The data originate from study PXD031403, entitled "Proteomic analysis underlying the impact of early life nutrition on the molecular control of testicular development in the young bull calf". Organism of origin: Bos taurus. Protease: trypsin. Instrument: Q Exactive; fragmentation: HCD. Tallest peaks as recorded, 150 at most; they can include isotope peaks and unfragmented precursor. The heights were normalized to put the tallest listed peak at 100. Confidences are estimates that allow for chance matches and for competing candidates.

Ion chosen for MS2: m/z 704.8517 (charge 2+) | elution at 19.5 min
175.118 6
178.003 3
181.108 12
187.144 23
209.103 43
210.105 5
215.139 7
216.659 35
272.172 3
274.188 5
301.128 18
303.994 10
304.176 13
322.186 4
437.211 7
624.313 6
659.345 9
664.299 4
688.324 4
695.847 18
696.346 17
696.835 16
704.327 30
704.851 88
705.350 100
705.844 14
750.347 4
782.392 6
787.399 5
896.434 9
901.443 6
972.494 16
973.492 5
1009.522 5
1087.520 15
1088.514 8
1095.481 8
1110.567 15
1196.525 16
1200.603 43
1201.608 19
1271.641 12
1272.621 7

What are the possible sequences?
  HALDANQGTATGPR - very high, 99%

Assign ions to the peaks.
  175.12 y1
  181.11 a2
  209.10 b2
  210.11 b2 13C
  272.17 y2
  304.18 b3-H2O
  322.19 b3
  437.21 b4
  659.35 y7
  695.85 precursor-H2O++
  696.35 precursor-H2O++ 13C
  704.85 precursor++
  705.35 precursor++ 13C
  750.35 b7
  787.40 y8
  901.44 y9
  972.49 y10
  973.49 y10 13C
  1087.52 y11
  1088.51 y11 13C
  1200.60 y12
  1201.61 y12 13C
  1271.64 y13

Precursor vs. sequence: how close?
We calculate m/z 704.8500, so the error is +2.4 ppm.